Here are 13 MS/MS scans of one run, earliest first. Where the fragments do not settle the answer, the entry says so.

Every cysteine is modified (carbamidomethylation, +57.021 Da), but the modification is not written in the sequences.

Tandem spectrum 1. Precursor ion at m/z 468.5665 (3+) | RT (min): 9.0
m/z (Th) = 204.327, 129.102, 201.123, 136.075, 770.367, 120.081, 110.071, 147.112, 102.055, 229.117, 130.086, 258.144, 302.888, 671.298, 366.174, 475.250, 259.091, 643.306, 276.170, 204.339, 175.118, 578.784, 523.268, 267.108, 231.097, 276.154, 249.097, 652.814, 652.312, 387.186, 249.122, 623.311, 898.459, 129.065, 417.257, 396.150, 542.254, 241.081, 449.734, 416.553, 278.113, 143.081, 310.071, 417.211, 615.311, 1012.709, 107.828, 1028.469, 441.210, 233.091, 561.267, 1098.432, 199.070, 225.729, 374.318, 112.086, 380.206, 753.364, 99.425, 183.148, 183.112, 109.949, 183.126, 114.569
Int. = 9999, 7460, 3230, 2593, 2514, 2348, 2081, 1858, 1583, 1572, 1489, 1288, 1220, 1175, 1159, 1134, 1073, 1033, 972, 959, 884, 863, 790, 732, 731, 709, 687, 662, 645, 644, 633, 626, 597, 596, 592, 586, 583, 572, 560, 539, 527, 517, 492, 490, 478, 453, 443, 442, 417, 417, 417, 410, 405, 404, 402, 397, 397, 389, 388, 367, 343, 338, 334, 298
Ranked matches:
#1 VEEFKVEHEEK at M+1, probability 0.99
Modified residues: none
Source protein: Isoform 3 of Titin (Ttn, A2ASS6-3)
Position in protein: 3876-3886
Assigned peaks: 147.112 y1, 276.154 y2, 542.254 y4, 671.298 y5, 770.367 y6, 898.459 y7, 449.734 y7++, 523.268 y8++, 652.312 y10++, 229.117 b2, 129.102 y1-H2O, 130.086 y1-NH3, 258.144 y2-H2O, 387.186 y3-H2O, 578.784 y9-H2O++, 643.306 y10-H2O++, 615.311 b5-H2O, 201.123 a2, 366.174 int(VEH), 396.150 int(EHE), 102.055 Imm-E, 110.071 Imm-H, 120.081 Imm-F, 652.814 y10++ iso1

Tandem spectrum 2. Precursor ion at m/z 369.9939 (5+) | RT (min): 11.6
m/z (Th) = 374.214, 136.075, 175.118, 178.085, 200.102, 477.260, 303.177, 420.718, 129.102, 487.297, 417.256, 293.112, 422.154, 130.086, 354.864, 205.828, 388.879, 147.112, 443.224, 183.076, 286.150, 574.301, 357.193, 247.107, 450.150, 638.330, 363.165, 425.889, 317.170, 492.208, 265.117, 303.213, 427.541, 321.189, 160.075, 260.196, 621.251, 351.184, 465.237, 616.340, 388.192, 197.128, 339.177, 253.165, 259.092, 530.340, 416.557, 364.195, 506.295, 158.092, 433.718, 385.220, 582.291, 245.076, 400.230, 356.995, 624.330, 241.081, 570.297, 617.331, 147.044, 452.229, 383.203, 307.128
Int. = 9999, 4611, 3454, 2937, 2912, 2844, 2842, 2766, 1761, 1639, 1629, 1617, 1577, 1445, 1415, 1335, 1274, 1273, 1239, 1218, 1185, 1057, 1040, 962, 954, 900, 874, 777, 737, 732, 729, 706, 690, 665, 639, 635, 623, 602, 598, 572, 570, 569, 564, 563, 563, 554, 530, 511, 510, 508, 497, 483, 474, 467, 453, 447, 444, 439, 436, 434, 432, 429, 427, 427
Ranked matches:
#1 IRDSLRPDHGQYM[+15.9949]IK at M+1, probability 0.99
Modified residues: oxidation on M13
Source protein: Titin (Ttn, A2ASS6)
Position in protein: 16557-16571
Assigned peaks: 147.112 y1, 260.196 y2, 570.297 y4, 385.220 b3, 477.260 b8++, 364.195 b9+++, 574.301 b10++, 383.203 b10+++, 638.330 b11++, 425.889 b11+++, 129.102 y1-H2O, 130.086 y1-NH3, 506.295 y4-CH4SO, 253.165 b2-NH3, 356.995 precursor-CH4SO^5, 136.075 Imm-Y, 357.193 precursor-CH4SO^5 iso1

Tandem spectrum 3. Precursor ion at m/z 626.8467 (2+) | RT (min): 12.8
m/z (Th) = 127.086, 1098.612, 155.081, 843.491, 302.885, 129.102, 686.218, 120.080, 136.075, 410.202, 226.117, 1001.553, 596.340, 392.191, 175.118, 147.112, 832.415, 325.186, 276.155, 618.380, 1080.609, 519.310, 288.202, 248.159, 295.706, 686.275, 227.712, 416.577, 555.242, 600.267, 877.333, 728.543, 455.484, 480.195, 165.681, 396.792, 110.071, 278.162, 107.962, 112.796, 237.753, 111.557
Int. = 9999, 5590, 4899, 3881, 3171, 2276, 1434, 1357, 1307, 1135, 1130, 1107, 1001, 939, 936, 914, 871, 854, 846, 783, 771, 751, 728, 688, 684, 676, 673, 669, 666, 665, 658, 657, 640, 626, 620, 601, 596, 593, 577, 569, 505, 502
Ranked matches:
#1 GPPGTPQVTAVTK, probability 0.99
Modified residues: none
Source protein: Titin (Ttn, A2ASS6)
Position in protein: 23049-23061
Assigned peaks: 147.112 y1, 248.159 y2, 519.310 y5, 618.380 y6, 843.491 y8, 1001.553 y10, 1098.612 y11, 155.081 b2, 410.202 b5, 129.102 y1-H2O, 1080.609 y11-H2O, 392.191 b5-H2O, 127.086 a2, 226.117 int(PQ), 325.186 int(PQV), 596.340 int(PQVTAV)

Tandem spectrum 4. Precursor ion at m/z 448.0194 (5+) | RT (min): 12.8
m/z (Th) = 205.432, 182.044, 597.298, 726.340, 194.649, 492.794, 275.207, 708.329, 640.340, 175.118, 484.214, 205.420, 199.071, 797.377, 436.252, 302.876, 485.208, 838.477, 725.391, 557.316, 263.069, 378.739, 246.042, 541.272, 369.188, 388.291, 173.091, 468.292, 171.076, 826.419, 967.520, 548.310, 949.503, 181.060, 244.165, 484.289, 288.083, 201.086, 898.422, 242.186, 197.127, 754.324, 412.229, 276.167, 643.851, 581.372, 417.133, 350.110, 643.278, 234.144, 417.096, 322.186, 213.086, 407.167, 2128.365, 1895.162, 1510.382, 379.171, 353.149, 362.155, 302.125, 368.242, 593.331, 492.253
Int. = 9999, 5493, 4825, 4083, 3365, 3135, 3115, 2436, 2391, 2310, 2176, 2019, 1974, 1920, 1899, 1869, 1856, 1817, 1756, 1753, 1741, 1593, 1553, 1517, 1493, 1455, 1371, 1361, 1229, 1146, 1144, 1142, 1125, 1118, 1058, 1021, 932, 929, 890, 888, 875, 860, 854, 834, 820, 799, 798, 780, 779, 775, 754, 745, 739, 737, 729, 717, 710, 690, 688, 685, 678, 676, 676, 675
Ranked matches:
#1 DM[+15.9949]QGTHTYTAELDRPDIKK at M+1, probability 0.90
Modified residues: oxidation on M2
Source protein: Nebulette (Nebl, Q0II04)
Position in protein: 166-184
Assigned peaks: 275.207 y2, 388.291 y3, 194.649 y3++, 378.739 y6++, 436.252 y7++, 492.794 y8++, 557.316 y9++, 263.069 b2, 548.310 y9-H2O++, 199.071 b2-CH4SO

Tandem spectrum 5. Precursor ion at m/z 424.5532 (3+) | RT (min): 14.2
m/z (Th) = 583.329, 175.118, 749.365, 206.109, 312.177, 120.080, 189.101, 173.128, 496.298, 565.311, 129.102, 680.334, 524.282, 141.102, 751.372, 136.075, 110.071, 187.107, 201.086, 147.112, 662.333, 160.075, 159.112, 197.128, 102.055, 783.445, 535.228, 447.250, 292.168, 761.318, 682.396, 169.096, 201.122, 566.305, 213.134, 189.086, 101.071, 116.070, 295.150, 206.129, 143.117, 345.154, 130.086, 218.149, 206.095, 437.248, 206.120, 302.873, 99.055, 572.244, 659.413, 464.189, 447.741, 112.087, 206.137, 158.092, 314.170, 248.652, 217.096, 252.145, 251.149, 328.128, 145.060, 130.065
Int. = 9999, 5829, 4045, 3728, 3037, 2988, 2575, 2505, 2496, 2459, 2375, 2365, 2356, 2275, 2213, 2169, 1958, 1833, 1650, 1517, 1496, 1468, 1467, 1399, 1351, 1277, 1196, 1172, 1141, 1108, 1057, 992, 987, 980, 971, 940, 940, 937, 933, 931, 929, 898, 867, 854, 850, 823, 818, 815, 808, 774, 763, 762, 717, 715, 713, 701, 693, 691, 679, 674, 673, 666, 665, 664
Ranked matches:
#1 GSS[-18.0106]FQTVSALHR, probability 0.55
#2 GSSFQT[-18.0106]VSALHR, probability 0.15
#3 GS[-18.0106]SFQTVSALHR, probability 0.05
Positional isomers that this scan does not fully resolve.
Assigned peaks for the leading candidate: 175.118 y1, 312.177 y2, 213.134 y3++, 496.298 y4, 248.652 y4++, 583.329 y5, 292.168 y5++, 682.396 y6, 783.445 y7, 145.060 b2, 158.092 y1-NH3, 295.150 y2-NH3, 566.305 y5-NH3, 447.250 y8-H2O++, 447.741 y8-NH3++, 572.244 b6-H2O, 345.154 int(S[-18.0106]FQ), 101.071 Imm-Q, 110.071 Imm-H, 112.087 Imm-R-NH3, 120.080 Imm-F

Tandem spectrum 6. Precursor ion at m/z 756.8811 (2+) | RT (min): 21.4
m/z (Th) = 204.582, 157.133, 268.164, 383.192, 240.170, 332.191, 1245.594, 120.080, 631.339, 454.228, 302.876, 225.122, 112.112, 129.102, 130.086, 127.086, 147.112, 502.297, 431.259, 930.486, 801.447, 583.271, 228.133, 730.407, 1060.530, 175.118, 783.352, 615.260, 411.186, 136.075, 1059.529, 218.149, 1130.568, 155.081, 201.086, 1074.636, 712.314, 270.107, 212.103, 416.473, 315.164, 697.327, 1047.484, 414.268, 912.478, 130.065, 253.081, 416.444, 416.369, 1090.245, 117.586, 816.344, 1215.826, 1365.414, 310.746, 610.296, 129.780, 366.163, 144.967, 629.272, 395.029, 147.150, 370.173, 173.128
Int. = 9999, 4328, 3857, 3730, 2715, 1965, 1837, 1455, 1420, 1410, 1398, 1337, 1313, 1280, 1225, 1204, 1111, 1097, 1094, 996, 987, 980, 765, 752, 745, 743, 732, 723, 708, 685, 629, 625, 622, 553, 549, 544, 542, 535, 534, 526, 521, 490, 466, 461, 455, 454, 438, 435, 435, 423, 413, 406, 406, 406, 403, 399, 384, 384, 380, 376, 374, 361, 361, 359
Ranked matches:
#1 [+26.0157]-LQDAEEAVEAVNAK, probability 0.90
Modified residues: an acetaldehyde adduct on the N-terminus
Assigned peaks: 147.112 y1, 218.149 y2, 332.191 y3, 431.259 y4, 502.297 y5, 631.339 y6, 730.407 y7, 801.447 y8, 930.486 y9, 1059.529 y10, 1130.568 y11, 1245.594 y12, 268.164 b2, 383.192 b3, 454.228 b4, 583.271 b5, 712.314 b6, 783.352 b7, 129.102 y1-H2O, 130.086 y1-NH3, 315.164 y3-NH3, 912.478 y9-H2O, 366.163 b3-NH3, 112.112 a1, 240.170 a2, 201.086 int(AE), 1060.530 y10 iso1

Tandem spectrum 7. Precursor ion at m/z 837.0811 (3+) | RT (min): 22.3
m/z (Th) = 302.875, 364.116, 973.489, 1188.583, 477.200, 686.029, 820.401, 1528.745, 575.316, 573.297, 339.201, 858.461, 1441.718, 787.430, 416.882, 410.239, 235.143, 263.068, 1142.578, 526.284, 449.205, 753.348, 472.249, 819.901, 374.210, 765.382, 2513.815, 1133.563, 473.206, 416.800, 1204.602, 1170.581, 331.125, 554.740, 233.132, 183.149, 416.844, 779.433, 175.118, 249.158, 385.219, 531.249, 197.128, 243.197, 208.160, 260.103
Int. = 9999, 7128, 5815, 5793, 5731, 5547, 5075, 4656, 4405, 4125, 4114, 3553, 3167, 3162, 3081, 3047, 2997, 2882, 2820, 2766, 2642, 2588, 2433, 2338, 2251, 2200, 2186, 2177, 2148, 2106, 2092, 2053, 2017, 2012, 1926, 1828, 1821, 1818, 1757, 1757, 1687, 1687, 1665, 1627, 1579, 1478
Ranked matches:
#1 SEM[+15.9949]LLYVQSGPVSQDATLTSHTK at M+1, probability 0.99
Modified residues: oxidation on M3
Source protein: Supervillin (Svil, Q8K4L3)
Position in protein: 473-495
Assigned peaks: 385.219 y3, 472.249 y4, 573.297 y5, 787.430 y7, 858.461 y8, 973.489 y9, 1188.583 y11, 1441.718 y14, 1528.745 y15, 364.116 b3, 477.200 b4, 753.348 b6, 1170.581 y11-H2O, 819.901 y16-H2O++, 820.401 y16-NH3++, 526.284 b5-CH4SO, 449.205 a4, 197.128 int(PV), 331.125 int(SQD), 374.210 int(M[+15.9949]LL)

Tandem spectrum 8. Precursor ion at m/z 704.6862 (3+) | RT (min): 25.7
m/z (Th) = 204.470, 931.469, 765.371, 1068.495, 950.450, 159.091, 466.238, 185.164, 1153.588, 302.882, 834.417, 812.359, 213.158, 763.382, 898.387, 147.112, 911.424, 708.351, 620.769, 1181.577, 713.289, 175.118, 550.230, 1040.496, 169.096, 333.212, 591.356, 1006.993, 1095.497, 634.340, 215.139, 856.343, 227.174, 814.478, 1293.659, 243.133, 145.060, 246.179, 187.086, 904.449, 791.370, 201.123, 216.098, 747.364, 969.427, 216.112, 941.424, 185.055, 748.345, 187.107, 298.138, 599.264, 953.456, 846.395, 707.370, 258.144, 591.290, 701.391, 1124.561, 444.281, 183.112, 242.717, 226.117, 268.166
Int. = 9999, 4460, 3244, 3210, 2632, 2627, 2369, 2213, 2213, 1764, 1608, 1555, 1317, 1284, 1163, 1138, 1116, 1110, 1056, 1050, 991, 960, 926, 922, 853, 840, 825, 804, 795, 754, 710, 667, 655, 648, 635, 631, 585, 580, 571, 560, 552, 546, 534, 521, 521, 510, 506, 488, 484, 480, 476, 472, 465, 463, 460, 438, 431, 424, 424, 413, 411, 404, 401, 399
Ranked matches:
#1 VLAENEYGIGLPAETAESVK and a sodium ion in place of a proton (+21.982 Da), position not fixed by the fragments, probability 0.90
Source protein: Titin (Ttn, A2ASS6)
Position in protein: 23814-23833
Assigned peaks: 147.112 y1, 246.179 y2, 333.212 y3, 634.340 y6, 763.382 y7, 834.417 y8, 931.469 y9, 466.238 y9++, 950.450 y18++, 1006.993 y19++, 213.158 b2, 898.387 b8, 1068.495 b10, 1181.577 b11, 258.144 y5-H2O++, 185.164 a2, 1040.496 a10, 1153.588 a11, 268.166 int(GLP), 298.138 int(PAE), 599.264 int(PAETAE)

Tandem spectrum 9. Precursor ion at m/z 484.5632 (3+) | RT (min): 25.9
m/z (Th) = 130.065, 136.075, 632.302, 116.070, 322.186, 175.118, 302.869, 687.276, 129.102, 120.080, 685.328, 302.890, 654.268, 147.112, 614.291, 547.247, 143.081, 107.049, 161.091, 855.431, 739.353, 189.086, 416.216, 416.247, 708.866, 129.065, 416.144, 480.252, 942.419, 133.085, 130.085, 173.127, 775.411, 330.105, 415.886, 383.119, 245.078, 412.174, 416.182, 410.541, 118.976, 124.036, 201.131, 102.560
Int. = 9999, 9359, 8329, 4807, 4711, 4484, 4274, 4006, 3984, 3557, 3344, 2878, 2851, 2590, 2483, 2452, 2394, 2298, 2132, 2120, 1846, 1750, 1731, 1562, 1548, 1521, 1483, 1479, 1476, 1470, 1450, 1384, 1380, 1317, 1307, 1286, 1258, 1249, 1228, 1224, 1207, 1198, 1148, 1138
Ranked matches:
#1 STGLTDGIAYEFR + a sodium ion in place of a proton (+21.982 Da) (site open), probability 0.90
Source protein: Titin (Ttn, A2ASS6)
Position in protein: 23109-23121
Assigned peaks: 175.118 y1, 322.186 y2, 614.291 y4, 685.328 y5, 855.431 y7, 547.247 y9++, 632.302 y11++, 189.086 b2, 654.268 b7, 161.091 a2, 120.080 Imm-F, 136.075 Imm-Y

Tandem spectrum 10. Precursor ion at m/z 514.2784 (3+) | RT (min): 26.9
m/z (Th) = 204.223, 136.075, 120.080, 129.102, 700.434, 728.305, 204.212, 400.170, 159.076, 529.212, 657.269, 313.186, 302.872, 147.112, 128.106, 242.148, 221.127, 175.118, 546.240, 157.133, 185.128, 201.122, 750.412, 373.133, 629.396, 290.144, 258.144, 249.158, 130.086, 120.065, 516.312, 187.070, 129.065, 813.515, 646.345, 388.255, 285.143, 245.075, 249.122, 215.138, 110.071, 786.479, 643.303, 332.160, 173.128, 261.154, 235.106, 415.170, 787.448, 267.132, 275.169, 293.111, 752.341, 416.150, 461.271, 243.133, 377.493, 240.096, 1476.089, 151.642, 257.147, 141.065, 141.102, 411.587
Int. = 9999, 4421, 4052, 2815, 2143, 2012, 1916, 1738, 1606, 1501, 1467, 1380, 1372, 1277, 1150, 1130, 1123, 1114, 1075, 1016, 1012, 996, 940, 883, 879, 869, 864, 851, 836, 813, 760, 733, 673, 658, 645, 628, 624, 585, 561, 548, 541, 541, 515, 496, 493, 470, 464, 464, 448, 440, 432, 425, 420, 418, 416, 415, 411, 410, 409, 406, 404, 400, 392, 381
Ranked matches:
#1 [+42.0106]-IEDEQALALQLQK, probability 0.90
Modified residues: acetylation on the N-terminus
Source protein: Myosin-6 (Myh6, Q02566)
Position in protein: 1096-1108
Assigned peaks: 147.112 y1, 275.169 y2, 388.255 y3, 516.312 y4, 629.396 y5, 700.434 y6, 813.515 y7, 285.143 b2, 400.170 b3, 529.212 b4, 657.269 b5, 728.305 b6, 129.102 y1-H2O, 130.086 y1-NH3, 258.144 y2-NH3, 267.132 b2-H2O, 128.106 a1, 257.147 a2, 313.186 int(QAL), 373.133 int(DEQ)

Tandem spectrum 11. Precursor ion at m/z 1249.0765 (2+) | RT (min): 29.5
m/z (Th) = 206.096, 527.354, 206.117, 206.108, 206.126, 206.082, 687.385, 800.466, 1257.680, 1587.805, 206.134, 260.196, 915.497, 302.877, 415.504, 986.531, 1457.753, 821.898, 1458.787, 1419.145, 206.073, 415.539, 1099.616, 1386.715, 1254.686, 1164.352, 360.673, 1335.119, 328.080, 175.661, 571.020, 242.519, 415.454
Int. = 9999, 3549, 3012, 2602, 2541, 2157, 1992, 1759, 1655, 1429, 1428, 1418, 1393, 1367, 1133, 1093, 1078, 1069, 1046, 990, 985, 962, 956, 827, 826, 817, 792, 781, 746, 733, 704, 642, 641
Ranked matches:
#1 TSTEM[+15.9949]SQEEAEGTLADLCPAVLK at M+1, probability 0.90
Modified residues: oxidation on M5
Source protein: Titin (Ttn, A2ASS6)
Position in protein: 4233-4255
Assigned peaks: 260.196 y2, 527.354 y5, 687.385 y6, 800.466 y7, 915.497 y8, 986.531 y9, 1099.616 y10, 1257.680 y12, 1386.715 y13, 1457.753 y14

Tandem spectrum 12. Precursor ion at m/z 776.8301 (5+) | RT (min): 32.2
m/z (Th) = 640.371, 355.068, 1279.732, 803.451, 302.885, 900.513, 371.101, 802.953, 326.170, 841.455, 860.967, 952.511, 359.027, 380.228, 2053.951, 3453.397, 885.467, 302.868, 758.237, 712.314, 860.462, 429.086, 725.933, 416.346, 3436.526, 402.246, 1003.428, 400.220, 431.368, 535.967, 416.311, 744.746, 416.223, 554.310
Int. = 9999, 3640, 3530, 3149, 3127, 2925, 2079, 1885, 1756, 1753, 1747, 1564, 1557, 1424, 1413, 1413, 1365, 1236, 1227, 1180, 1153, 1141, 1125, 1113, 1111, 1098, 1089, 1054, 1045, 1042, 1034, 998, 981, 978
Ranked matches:
#1 VM[+15.9949]AINLAGVGKPSLPSEPVVALDPIDPPGKPEVISVTR at M+1, probability 0.35
#2 VM[+15.9949]AIN[+0.9840]LAGVGKPSLPSEPVVALDPIDPPGKPEVISVTR, probability 0.10
The 1 Da shift has two readings: isotope or deamidation.
Assigned peaks for the leading candidate: 803.451 y7, 900.513 y8, 1279.732 y12, 640.371 y12++, 802.953 y15++, 860.462 y16++, 326.170 int(EPV), 380.228 int(PPGK), 860.967 y16++ iso1

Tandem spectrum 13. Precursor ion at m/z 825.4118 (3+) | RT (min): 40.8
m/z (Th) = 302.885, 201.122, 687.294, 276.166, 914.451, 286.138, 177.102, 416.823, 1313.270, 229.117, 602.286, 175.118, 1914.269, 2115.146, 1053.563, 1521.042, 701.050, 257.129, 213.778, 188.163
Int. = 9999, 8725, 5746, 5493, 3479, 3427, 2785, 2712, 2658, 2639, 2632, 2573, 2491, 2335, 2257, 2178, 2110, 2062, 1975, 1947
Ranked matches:
#1 DIGFNVAVLLTNLSEHM[+15.9949]PNDTR at M+2, probability 0.50
#2 DIGFNVAVLLTN[+0.9840]LSEHM[+15.9949]PNDTR at M+1, probability 0.05
The 1 Da shift has two readings: isotope or deamidation.
Assigned peaks for the leading candidate: 175.118 y1, 276.166 y2, 602.286 y5, 229.117 b2, 286.138 b3, 201.122 a2

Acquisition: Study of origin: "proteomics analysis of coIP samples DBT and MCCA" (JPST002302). The sample comes from Mus musculus. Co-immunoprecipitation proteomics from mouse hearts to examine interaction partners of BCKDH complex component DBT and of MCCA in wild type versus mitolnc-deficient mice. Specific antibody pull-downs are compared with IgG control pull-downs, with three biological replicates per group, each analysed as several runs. Digest: trypsin. Which instrument and fragmentation? Q Exactive and HCD.